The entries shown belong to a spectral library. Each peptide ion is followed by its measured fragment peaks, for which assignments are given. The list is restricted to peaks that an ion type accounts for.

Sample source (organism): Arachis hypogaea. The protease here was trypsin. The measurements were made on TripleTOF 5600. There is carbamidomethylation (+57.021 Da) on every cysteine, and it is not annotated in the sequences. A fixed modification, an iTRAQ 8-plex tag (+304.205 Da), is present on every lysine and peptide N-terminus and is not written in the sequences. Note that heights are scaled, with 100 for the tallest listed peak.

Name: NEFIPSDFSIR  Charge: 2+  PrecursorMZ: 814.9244
175.119 = 4 (y1)
305.210 = 3 (intact tag)
522.301 = 13 (y4)
548.291 = 5 (b2)
695.354 = 4 (b3)
780.455 = 2 (a4)
808.442 = 5 (b4)
821.414 = 8 (y7)
934.507 = 2 (y8)
1081.563 = 4 (y9)
1107.551 = 2 (b7)
1192.616 = 2 (y10-H2O)
1324.620 = 15 (b9-NH3)
1628.852 = 100 (prec)
Posterior probability: 99%